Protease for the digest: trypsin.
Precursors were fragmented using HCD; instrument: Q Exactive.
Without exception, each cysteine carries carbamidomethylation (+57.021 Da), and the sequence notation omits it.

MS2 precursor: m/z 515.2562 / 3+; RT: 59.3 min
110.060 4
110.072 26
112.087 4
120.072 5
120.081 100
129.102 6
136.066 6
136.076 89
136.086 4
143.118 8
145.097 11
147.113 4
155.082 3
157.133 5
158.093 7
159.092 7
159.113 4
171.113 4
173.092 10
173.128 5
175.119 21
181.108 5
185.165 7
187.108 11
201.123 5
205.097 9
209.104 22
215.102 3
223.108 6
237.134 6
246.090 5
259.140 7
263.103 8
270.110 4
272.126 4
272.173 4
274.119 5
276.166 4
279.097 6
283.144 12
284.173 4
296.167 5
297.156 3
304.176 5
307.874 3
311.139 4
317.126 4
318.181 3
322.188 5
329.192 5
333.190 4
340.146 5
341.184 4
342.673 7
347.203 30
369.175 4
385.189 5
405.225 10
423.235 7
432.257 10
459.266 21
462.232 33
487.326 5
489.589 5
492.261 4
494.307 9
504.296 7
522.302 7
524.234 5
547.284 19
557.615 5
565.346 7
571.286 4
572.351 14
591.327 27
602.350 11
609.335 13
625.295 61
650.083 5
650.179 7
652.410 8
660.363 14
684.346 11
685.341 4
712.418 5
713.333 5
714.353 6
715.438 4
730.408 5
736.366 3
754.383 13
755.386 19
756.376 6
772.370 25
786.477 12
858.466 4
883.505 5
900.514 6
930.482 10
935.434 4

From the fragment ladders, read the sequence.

In neutral form, the 3+ precursor at m/z 515.2562 has a mass of 1542.747 Da.

The y series goes from the C-terminus, and its starting value is water plus a proton (19.018):
y1 175.119: +156.101 = R
y2 276.166: +101.047 = T
y3 347.203: +71.037 = A
y4 462.232: +115.029 = D
y5 625.295: +163.063 = Y
y6 772.370: +147.075 = F
y7 935.434: +163.064 = Y
Intact peptide (MH+) less the final y ion: 608.32 = residues left unassigned

b ions, from the N-terminus, starting at a proton (1.007):
b2 209.104: +208.097 = possibly A + H
b3 322.188: +113.084 = L/I
b4 423.235: +101.047 = T
b5 522.302: +99.067 = V
b6 609.335: +87.033 = S

Together the steps give <208.097>LTVSYFYDATR, with each open stretch written as its mass. Read L as L or I.

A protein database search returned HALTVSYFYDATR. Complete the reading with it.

208.097 Da is HA, whose residues add up to 208.096.
Total: 1542.747 Da calculated, 1542.747 Da from the precursor.

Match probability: 99%
Peak identities:
* 110.072 = Imm-H
* 112.087 = Imm-R-NH3
* 120.081 = Imm-F
* 136.076 = Imm-Y
* 145.097 = AT-CO internal
* 155.082 = AT-H2O internal
* 158.093 = y1-NH3
* 159.113 = VS-CO internal
* 173.092 = AT internal
* 173.128 = TV-CO internal
* 175.119 = y1
* 181.108 = a2
* 187.108 = VS internal
* 201.123 = TV internal
* 209.104 = b2
* 223.108 = y4-NH3^2+
* 259.140 = y2-NH3
* 276.166 = y2
* 279.097 = YD internal
* 283.144 = YF-CO internal
* 296.167 = b6-H2O^2+
* 304.176 = b3-H2O
* 311.139 = YF internal
* 322.188 = b3
* 329.192 = y3-H2O
* 347.203 = y3
* 405.225 = b4-H2O
* 423.235 = b4
* 462.232 = y4
* 494.307 = a5
* 504.296 = b5-H2O
* 522.302 = b5
* 591.327 = b6-H2O
* 609.335 = b6
* 625.295 = y5
* 754.383 = b7-H2O
* 772.370 = y6
* 935.434 = y7